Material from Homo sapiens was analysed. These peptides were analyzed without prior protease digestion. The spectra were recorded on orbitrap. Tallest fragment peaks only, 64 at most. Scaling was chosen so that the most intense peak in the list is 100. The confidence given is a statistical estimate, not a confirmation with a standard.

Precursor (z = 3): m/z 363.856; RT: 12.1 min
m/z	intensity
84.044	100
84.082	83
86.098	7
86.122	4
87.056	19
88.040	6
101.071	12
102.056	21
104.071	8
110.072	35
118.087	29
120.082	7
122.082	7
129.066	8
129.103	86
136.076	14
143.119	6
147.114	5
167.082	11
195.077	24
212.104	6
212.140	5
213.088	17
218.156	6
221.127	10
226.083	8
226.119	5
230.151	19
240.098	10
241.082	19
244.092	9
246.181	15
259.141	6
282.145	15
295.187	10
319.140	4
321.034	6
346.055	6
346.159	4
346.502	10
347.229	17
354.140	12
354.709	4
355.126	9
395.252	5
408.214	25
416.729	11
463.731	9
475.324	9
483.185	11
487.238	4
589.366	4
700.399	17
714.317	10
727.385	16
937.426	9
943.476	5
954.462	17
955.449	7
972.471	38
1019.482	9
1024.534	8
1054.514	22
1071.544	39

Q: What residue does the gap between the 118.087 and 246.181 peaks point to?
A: The difference is 128.094, which corresponds to lysine (K), residue mass 128.095.

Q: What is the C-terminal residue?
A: V (valine).

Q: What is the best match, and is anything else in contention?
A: QENENKTKV
Reliability: almost certain, 99%

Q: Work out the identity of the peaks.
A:
- 84.044: E-H2O immonium
- 84.082: K-NH3 immonium
- 972.471: b8
- 118.087: y1
- 408.214: y7-NH3++
- 102.056: E immonium
- 87.056: N immonium
- 241.082: b2-NH3
- 954.462: b8-H2O
- 347.229: y3
- 700.399: y6-H2O
- 246.181: y2
- 101.071: a1
- 354.140: b3-H2O
- 416.729: y7++
- 483.185: b4-H2O
- 240.098: b2-H2O
- 295.187: y5++
- 355.126: b3-NH3
- 475.324: y4
- 955.449: b8-NH3
- 943.476: y8-H2O
- 589.366: y5

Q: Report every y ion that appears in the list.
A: y1, y2, y3, y4, y5 and y7.

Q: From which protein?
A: AT-rich interactive domain-containing protein 5B (ARID5B, Q14865), residues 430 to 438.

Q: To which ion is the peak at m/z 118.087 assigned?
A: The signal at m/z 118.087 is annotated y1: the last residue (V), charge 1+.